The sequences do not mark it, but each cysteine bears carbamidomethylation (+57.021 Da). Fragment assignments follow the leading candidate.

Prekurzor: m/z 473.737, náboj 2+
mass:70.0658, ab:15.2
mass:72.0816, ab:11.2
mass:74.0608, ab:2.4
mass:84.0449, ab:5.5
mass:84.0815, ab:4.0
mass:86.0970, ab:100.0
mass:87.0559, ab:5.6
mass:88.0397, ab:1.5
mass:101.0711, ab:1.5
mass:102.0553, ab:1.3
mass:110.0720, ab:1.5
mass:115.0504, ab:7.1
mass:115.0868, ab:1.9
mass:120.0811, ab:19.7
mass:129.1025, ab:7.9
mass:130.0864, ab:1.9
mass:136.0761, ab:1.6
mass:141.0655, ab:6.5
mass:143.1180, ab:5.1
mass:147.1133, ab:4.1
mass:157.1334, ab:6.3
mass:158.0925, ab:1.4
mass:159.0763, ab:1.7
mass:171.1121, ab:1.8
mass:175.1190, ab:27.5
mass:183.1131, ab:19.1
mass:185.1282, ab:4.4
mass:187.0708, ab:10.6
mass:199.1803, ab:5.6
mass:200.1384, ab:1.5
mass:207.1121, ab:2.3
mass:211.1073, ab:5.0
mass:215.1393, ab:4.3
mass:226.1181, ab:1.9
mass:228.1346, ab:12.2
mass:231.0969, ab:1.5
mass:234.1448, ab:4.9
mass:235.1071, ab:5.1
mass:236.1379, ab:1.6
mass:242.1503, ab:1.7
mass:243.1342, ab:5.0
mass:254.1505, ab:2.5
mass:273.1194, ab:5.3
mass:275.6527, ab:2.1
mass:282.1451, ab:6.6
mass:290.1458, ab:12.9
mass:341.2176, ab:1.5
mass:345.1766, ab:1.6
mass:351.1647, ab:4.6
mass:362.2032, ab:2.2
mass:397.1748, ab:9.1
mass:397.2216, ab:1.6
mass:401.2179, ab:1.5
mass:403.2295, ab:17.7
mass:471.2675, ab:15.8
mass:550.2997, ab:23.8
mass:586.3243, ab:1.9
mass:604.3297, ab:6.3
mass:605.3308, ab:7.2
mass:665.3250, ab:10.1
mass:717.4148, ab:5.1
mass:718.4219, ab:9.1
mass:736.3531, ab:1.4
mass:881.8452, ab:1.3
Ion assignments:
72.0816,immonium V
84.0449,a1
86.0970,immonium L/I
88.0397,immonium D
101.0711,immonium Q
120.0811,immonium F
143.1180,int. VA-CO
158.0925,y1-NH3
159.0763,int. AD-CO
171.1121,int. VA
175.1190,y1
183.1131,a2
187.0708,int. AD
211.1073,b2
254.1505,a3
273.1194,y2-NH3
275.6527,y4++
282.1451,b3
290.1458,y2
397.1748,b4
403.2295,y3
550.2997,y4
665.3250,y5
Potential peptides: {"[-17.0265]-QVADFIDR": "99%"}
Modified residues: cyclisation to pyroglutamate on the N-terminus
Molecular formula: C42H63N11O14
Theoretical neutral mass: 945.4556 Da
Bond coverage: 6 of 7
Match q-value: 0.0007
Protein: Serine hydroxymethyltransferase (NEMVEDRAFT_v1g129467, A7SS63)
Order not fixed by the main ion series: Q1-V2

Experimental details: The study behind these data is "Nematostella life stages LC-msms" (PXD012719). Organism of origin: Nematostella vectensis. Enzyme used for proteolysis: trypsin. Spectrometer: Q Exactive. Peaks come from MaxQuant's processed lists, in which most multiply charged fragments are given as 1+.